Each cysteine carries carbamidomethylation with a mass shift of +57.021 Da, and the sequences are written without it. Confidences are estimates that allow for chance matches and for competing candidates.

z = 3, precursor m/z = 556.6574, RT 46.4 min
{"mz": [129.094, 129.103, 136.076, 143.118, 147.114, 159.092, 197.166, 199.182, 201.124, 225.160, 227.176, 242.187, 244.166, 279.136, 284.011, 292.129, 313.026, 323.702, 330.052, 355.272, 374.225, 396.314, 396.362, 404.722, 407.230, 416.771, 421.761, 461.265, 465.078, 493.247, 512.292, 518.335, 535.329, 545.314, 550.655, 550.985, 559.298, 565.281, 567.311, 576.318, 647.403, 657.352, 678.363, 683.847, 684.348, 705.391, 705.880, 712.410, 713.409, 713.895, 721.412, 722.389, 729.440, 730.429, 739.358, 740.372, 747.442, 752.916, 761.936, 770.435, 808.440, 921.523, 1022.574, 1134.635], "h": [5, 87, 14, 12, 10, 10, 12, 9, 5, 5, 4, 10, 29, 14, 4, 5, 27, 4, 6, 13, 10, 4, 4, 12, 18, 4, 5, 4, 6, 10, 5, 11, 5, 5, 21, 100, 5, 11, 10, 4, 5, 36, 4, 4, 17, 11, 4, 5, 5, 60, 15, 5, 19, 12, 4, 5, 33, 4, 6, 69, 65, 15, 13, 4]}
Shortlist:
- KLIYQTLSWKYPK - firm
Modifications: none
Elemental formula: C82H126N18O19
Theoretical neutral mass: 1666.9447 Da
Explained intensity: 74%
From protein: Poly(A)-specific ribonuclease PARN (PARN, O95453)
Organism: Homo sapiens
Precursor neutral mass: 1666.950 Da
Annotated peaks:
550.99  parent-NH3(3+)
129.10  y1-H2O
770.44  y12(2+)
808.44  y6
713.90  y11(2+)
657.35  y10(2+)
747.44  b6
244.17  y2
550.66  parent-H2O(3+)
407.23  y3
721.41  y5
921.52  y7
136.08  immonium Y
355.27  b3
1022.57  y8
404.72  y6(2+)
565.28  int(SWKY)
518.34  b4
159.09  immonium W
147.11  y1
242.19  b2
374.23  b6(2+)
199.18  int(LI-CO)
225.16  b2-NH3
535.33  y4
201.12  int(LS)
421.76  b7-H2O(2+)
292.13  int(YQ)
752.92  b12-NH3(2+)
323.70  b5(2+)
461.27  y7(2+)
227.18  int(LI)

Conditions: organism=Homo sapiens. Protein cleavage by trypsin. The data were collected using HCD fragmentation.